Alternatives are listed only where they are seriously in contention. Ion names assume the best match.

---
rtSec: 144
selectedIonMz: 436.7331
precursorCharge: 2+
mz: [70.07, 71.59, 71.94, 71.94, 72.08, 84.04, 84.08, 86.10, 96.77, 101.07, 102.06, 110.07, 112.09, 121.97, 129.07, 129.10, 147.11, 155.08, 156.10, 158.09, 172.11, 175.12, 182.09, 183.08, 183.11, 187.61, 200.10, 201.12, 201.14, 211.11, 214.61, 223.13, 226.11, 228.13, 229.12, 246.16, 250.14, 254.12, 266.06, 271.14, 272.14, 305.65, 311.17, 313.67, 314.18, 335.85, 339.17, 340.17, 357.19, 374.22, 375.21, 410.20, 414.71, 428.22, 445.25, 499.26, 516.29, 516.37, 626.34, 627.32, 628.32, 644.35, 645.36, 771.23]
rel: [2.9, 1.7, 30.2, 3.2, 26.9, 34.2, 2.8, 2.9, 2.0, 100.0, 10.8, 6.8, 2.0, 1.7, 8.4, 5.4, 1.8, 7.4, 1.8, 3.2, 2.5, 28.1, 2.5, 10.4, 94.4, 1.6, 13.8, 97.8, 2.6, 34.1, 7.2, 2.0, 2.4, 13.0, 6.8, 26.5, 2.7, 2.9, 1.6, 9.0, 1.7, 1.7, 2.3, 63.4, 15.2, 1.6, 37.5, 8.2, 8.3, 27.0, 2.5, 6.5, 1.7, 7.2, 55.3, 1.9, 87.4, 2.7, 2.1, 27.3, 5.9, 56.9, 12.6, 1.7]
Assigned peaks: 175.12 y(1) +R, 246.16 y(2) +A, 374.22 y(3) +Q, 445.25 y(4) +A, 223.13 y(4)++, 516.29 y(5) +A, 644.35 y(6) +Q, 229.12 b(2) +EV, 499.26 b(5) +QAA, 158.09 y(1)-NH3, 357.19 y(3)-NH3, 214.61 y(4)-NH3++, 250.14 y(5)-NH3++, 627.32 y(6)-NH3, 211.11 b(2)-H2O, 339.17 b(3)-H2O, 410.20 b(4)-H2O, 102.06 a(1), 201.12 a(2), 428.22 parent-NH3++, 172.11 int QA-CO, 200.10 int QA, 228.13 int VQ, 271.14 int QAA, 72.08 immonium V, 84.04 immonium E-H2O, 101.07 immonium Q, 112.09 immonium R-NH3
Assignment: EVQAAQAR
Estimated probability: 99%
Runners-up: none
Modified residues: none
Chemical formula: C35H61N13O13
Mass error: +0.5 ppm
Cleavages seen: 6 of 7
Neutral mass: 871.452 Da

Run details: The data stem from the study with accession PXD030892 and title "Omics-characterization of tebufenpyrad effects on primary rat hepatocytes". Organism(s): Rattus norvegicus. The study examines how the pesticide and mitochondrial complex I inhibitor tebufenpyrad affects liver cells using proteomics. Primary rat hepatocytes were exposed for 24 hours to tebufenpyrad or a DMSO solvent control in triplicate, and both cell lysates and culture media (secretome) were analysed. Sample details: treatment: vehicle (DMSO); dose: 0 µM (1% DMSO); time: 24 h. The enzyme used for digestion was trypsin. The peptides were measured on Q Exactive.